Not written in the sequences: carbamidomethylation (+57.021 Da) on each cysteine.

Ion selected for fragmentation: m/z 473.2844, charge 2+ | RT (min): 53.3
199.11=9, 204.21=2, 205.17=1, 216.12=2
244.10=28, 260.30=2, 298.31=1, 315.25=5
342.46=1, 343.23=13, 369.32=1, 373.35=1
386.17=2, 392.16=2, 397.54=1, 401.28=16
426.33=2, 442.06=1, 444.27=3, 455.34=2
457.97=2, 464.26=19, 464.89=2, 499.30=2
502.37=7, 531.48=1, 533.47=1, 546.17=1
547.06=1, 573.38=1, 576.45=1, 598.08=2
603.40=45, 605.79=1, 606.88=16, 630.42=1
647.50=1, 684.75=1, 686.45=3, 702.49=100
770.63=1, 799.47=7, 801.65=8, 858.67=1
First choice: SGVVTEIIK, confident, 99%
Calculated mass: 944.5542 Da
Error: -0.0 ppm
Intensity explained: 79%
Taxon: Staphylococcus aureus
Order taken from the database: S1-G2, E6-I7
Peak annotations: 702.49: y6, 603.40: y5, 244.10: b3, 464.26: precursor-H2O++, 401.28: y7++, 343.23: b4, 801.65: y7, 502.37: y4, 799.47: b8, 315.25: a4, 444.27: b5, 686.45: b7

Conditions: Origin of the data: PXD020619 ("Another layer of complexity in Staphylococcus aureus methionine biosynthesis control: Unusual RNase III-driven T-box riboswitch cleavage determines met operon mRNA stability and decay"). The sample was obtained from Staphylococcus aureus subsp. aureus str. Newman. Recorded for this sample: strain: Newman; material: cells; medium: chemically defined medium without methionine; treatment: methionine addition after methionine deprivation; dose: 10 mM methionine; time: 240 min after methionine addition; method: Orbitrap Elite, label-free. Digestion: trypsin. Fragmentation method: CID. The fragment scans are low resolution (about ±0.5 m/z).